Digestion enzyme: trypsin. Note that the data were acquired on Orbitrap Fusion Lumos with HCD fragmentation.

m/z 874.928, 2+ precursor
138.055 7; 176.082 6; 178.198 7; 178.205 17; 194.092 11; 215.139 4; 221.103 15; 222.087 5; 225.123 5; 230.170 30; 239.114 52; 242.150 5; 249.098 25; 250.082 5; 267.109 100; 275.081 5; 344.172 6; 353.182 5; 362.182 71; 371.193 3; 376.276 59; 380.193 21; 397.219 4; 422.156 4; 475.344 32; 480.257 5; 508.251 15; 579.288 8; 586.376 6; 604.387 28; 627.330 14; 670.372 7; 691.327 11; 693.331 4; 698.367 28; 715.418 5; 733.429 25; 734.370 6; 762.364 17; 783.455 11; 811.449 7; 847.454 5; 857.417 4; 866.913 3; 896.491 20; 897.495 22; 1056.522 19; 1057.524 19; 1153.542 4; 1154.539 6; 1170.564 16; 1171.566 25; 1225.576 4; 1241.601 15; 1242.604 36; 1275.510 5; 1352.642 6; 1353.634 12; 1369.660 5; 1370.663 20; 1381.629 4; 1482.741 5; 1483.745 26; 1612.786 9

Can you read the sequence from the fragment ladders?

With a charge of 2+, the precursor at m/z 874.928 amounts to 1747.841 Da as a neutral molecule.

y series, read from the C-terminus, beginning at water plus a proton (19.018):
y1 376.276: +357.258 = K(+229.16)
y2 475.344: +99.068 = V
y3 604.387: +129.043 = E
y4 733.429: +129.042 = E
y5 896.491: +163.062 = Y
y6 1056.522: +160.031 = C(+57.02)
y7 1170.564: +114.042 = N
y8 1241.601: +71.037 = A
y9 1369.660: +128.059 = Q
y10 1482.741: +113.081 = L/I
MH+ - last y ion: 266.11 = a gap that may be E + H (this step gives no order)

b ions: N-terminus first, starting mass one proton (1.007):
b2 267.109: +266.102 = a gap that may be E + H (this step gives no order)
b3 380.193: +113.084 = L/I
b4 508.251: +128.058 = Q
b5 579.288: +71.037 = A
b6 693.331: +114.043 = N

These steps get as far as [gap 266.102]LQANC[+57.0215]YEEVK[+229.1629], leaving the gaps open. L stands for leucine or isoleucine, which have the same mass.

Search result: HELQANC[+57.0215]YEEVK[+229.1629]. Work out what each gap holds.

Gap 266.102 -> HE (266.102)
The whole peptide comes to 1747.840 Da, against 1747.841 measured.

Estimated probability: 99%
Interpreted peaks: 230.170 intact tag; 239.114 a2; 242.150 internal LQ; 249.098 b2-H2O; 267.109 b2; 275.081 internal NC[+57.0215]; 353.182 internal ELQ-H2O; 362.182 b3-H2O; 371.193 internal ELQ; 376.276 y1; 380.193 b3; 422.156 internal YEE; 475.344 y2; 480.257 a4; 508.251 b4; 579.288 b5; 586.376 y3-H2O; 604.387 y3; 693.331 b6; 715.418 y4-H2O; 733.429 y4; 896.491 y5; 897.495 y5 13C; 1056.522 y6; 1057.524 y6 13C; 1153.542 y7-NH3; 1154.539 y7-NH3 13C; 1170.564 y7; 1241.601 y8; 1352.642 y9-NH3; 1369.660 y9; 1482.741 y10